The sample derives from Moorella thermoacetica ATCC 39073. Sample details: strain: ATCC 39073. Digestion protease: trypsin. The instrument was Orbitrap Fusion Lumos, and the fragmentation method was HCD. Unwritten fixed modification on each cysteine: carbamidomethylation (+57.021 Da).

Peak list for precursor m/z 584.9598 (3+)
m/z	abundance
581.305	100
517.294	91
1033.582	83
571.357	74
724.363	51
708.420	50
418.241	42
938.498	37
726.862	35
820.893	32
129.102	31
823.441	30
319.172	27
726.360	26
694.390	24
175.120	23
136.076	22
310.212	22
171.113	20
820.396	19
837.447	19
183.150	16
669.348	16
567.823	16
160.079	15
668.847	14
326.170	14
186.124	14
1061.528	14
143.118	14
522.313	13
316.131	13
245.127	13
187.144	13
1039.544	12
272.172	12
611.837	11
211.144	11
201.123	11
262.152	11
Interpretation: LGMDDSTPIDHPLVSR, 99%
Mods: none
Explained intensity: 57%
Observed mass: 1751.858 Da
Residues the ladder does not order: D5-S6, P8-I9, P12-V14
Fragment ions: 517.294 = y9 2+ | 1033.582 = y9 | 571.357 = y5 | 708.420 = y6 | 726.862 = y13 2+ isotope | 820.893 = y15 2+ isotope | 823.441 = y7 | 726.360 = y13 2+ | 175.120 = y1 | 310.212 = internal-PLV | 171.113 = b2 | 820.396 = y15 2+ | 183.150 = internal-PI-CO | 669.348 = y12 2+ isotope | 567.823 = y10 2+ | 668.847 = y12 2+ | 326.170 = internal-PID | 143.118 = a2 | 245.127 = y2-NH3 | 211.144 = internal-PI | 262.152 = y2
Probable co-eluting peptide: GKPFLTDSNTLYVGSR, 3+, precursor 585.64. Ions: 186.124 = b2 | 319.172 = y3 | 418.241 = y4 | 581.305 = y5 | 694.390 = y6 | 1061.528 = b10